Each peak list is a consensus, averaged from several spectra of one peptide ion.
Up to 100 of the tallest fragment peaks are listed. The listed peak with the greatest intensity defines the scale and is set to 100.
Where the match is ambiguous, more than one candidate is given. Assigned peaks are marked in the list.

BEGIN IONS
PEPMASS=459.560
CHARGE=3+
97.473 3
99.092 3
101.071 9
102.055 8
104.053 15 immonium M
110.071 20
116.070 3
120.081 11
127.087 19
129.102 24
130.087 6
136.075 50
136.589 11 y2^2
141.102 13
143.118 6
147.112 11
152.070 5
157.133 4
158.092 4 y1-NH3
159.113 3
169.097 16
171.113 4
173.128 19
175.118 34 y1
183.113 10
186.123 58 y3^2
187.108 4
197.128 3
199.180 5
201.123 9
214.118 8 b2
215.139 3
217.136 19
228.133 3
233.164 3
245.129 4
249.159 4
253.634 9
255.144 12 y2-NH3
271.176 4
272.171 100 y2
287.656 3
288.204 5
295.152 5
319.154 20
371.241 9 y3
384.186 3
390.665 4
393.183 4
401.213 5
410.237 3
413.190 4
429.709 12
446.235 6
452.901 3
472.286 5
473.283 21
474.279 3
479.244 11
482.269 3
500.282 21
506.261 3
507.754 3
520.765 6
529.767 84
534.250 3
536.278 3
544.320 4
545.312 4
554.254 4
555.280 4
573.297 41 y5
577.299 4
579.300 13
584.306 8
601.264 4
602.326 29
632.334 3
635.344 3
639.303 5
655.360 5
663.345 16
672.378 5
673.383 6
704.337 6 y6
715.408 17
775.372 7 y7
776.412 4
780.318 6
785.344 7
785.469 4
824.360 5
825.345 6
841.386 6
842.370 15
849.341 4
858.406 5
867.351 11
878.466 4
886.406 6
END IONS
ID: NVTVM(+57.02)AMDSVPR (confidence 95%)
Molecular formula: C56H97N17O19S2
Monoisotopic mass: 1375.6588 Da
Share of listed intensity explained: 28%
From protein: NAD(P) transhydrogenase subunit alpha (pntA, P07001)

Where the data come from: Origin (species): Escherichia coli. Fragmentation technique: HCD.